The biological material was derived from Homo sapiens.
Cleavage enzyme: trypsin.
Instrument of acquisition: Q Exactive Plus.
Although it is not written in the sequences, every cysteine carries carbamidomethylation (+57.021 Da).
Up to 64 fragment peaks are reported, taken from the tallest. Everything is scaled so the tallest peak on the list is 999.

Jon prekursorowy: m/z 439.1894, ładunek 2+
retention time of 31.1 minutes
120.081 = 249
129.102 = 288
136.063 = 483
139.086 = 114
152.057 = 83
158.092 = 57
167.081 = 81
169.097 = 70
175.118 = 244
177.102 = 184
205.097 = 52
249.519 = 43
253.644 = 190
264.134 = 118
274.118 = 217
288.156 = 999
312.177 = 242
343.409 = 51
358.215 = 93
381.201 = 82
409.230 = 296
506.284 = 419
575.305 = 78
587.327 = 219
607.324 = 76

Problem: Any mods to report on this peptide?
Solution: Yes, this peptide has phosphorylation on S3.

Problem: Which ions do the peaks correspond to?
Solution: [(175.118, "y1 +R"), (312.177, "y2 +H"), (409.230, "y3 +P"), (506.284, "y4 +P"), (253.644, "y4++"), (205.097, "b2 +GF"), (158.092, "y1-NH3"), (575.305, "y5-H3PO4"), (288.156, "y5-H3PO4++"), (274.118, "b3-H3PO4"), (177.102, "a2"), (120.081, "imm F")]

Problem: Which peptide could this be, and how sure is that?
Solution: GFS(+79.97)PPHR
Confidence in the match: 99%
Other candidates: none found

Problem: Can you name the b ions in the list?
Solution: b2.

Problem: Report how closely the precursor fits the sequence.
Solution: Taking 439.1895 as the calculated m/z, the error equals -0.1 ppm.